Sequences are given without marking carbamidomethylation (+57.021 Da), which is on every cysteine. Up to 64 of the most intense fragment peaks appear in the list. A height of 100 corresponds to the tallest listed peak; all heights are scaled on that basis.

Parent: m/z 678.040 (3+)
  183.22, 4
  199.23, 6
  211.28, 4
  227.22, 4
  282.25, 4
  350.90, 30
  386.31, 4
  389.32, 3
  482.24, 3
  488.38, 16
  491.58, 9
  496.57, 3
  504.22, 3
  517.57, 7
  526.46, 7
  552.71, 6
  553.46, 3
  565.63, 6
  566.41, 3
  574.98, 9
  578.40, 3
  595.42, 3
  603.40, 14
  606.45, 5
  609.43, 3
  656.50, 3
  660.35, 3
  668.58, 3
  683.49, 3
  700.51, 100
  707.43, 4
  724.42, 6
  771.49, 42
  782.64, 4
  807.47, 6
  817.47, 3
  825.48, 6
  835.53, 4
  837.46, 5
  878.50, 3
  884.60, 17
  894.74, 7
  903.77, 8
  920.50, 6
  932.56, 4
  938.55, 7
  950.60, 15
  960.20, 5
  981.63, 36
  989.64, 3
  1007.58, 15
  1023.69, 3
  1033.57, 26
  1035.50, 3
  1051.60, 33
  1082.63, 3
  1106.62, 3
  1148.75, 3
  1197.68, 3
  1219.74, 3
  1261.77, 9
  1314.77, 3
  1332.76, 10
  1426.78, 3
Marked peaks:
  389.32 y3 +TLR
  488.38 y4 +V
  603.40 y5 +D
  700.51 y6 +P
  350.90 y6++
  771.49 y7 +A
  386.31 y7++
  884.60 y8 +L
  981.63 y9 +P
  491.58 y9++
  1082.63 y10 +T
  1197.68 y11 +D
  1426.78 y13 +TQ
  782.64 y14++ +H
  903.77 y16++ +EI
  960.20 y17++ +L
  227.22 b2 +IL
  606.45 b5 +EIH
  707.43 b6 +T
  835.53 b7 +Q
  950.60 b8 +D
  1051.60 b9 +T
  526.46 b9++
  1148.75 b10 +P
  574.98 b10++
  1261.77 b11 +L
  1332.76 b12 +A
  683.49 y6-NH3
  817.47 b7-H2O
  932.56 b8-H2O
  1033.57 b9-H2O
  1314.77 b12-H2O
  199.23 a2
  578.40 a5
Assignment: ILEIHTQDTPLAPDVTLR [very strong, 99%]
PTMs: none | Elemental formula: C90H150N24O29 | Monoisotopic mass: 2031.1001 Da | Intensity explained: 77% | Bond coverage: 14 of 17 | Neutral mass: 2031.098 Da

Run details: The study cultivates the Antarctic nanohaloarchaeon Candidatus Nanohaloarchaeum antarcticus and shows it depends on the haloarchaeal host Halorubrum lacusprofundi. Proteomics of an enrichment co-culture rich in the nanohaloarchaeon assessed its metabolic pathways and the very large SPEARE protein. Protein from one culture was separated by gel electrophoresis into molecular-weight slices, and each slice was analysed. Cell pellet bead-beaten in RIPA buffer; proteins separated on 3-8% Tris-acetate gel, silver-stained, sliced by size range, reduced, alkylated, trypsin-digested in gel; nanoLC-MS/MS on Orbitrap Fusion Lumos. The proteins were cleaved with trypsin. MS used: Orbitrap Fusion Lumos. MS2 resolution: low (0.5 m/z tolerance).